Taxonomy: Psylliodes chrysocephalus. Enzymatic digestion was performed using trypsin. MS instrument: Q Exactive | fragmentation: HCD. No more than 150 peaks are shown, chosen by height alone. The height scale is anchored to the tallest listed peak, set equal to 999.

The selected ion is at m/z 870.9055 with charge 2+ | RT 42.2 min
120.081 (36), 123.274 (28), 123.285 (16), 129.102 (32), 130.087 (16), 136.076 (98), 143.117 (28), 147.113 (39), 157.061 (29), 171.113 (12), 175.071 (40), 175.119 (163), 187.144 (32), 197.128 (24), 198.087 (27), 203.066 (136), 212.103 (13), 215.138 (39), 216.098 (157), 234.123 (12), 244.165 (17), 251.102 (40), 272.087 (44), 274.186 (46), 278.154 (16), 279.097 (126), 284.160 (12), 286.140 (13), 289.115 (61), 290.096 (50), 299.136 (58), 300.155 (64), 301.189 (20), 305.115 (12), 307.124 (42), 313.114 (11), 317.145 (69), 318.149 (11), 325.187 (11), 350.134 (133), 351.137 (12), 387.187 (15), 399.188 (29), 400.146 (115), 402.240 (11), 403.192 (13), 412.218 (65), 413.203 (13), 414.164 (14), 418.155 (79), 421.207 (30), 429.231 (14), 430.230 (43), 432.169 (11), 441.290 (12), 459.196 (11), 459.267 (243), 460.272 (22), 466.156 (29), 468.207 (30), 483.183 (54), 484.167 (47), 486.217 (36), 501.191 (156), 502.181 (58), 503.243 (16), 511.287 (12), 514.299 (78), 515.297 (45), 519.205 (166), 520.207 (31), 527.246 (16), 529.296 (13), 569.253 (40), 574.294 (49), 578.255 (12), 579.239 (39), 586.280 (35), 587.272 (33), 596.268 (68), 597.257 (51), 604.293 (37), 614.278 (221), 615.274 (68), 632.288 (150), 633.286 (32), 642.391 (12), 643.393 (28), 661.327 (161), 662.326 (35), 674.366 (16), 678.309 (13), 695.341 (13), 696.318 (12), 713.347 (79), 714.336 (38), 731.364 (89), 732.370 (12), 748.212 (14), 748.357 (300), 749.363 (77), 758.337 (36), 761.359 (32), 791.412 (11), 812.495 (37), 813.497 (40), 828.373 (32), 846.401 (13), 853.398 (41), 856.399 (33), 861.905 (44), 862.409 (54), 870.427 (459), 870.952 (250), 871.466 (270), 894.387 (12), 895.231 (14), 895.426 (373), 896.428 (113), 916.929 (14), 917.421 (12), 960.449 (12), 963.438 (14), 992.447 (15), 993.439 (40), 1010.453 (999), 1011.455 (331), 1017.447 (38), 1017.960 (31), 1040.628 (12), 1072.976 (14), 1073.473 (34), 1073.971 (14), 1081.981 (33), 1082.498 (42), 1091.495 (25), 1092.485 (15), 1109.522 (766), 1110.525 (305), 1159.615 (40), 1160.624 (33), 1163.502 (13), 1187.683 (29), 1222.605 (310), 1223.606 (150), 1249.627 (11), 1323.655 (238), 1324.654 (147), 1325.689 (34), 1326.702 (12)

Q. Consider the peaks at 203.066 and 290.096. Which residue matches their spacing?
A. Spacing 87.030 -> serine (S), residue mass 87.032.

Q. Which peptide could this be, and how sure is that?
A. SDSQTLVDFSSDGQVR
How sure: 99%

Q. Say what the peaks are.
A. 120.081 -> imm. F | 175.071 -> a2 | 175.119 -> y1 | 187.144 -> int(TL-CO) | 197.128 -> int(TL-H2O) | 198.087 -> int(SQ-H2O) | 203.066 -> b2 | 215.138 -> int(TL) | 216.098 -> int(SQ) | 272.087 -> b3-H2O | 274.186 -> y2 | 290.096 -> b3 | 299.136 -> int(SQT-H2O) | 317.145 -> int(SQT) | 318.149 -> int(SQT) M+1 | 350.134 -> int(DFS) | 351.137 -> int(DFS) M+1 | 400.146 -> b4-H2O | 418.155 -> b4 | 429.231 -> int(TLVD) | 430.230 -> int(SQTL) | 432.169 -> int(DSQT) | 459.267 -> y4 | 460.272 -> y4 M+1 | 501.191 -> b5-H2O | 502.181 -> b5-NH3 | 519.205 -> b5 | 520.207 -> b5 M+1 | 574.294 -> y5 | 604.293 -> a6 | 614.278 -> b6-H2O | 632.288 -> b6 | 633.286 -> b6 M+1 | 661.327 -> y6 | 662.326 -> y6 M+1 | 713.347 -> b7-H2O | 714.336 -> b7-NH3 | 748.357 -> y7 | 749.363 -> y7 M+1 | 761.359 -> y14-NH3²⁺ | 828.373 -> b8-H2O | 861.905 -> p-H2O²⁺ | 862.409 -> p-H2O²⁺ M+1 | 895.426 -> y8 | 896.428 -> y8 M+1 | 992.447 -> y9-H2O | 1010.453 -> y9 | 1011.455 -> y9 M+1 | 1092.485 -> y10-NH3 | 1109.522 -> y10 | 1110.525 -> y10 M+1 | 1222.605 -> y11 | 1223.606 -> y11 M+1 | 1323.655 -> y12 | 1324.654 -> y12 M+1

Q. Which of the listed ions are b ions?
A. b2, b3, b4, b5 and b6.

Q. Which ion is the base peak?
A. m/z: 1010.453 | Ion: y9 | Description: the last 9 residues (DFSSDGQVR), charge 1+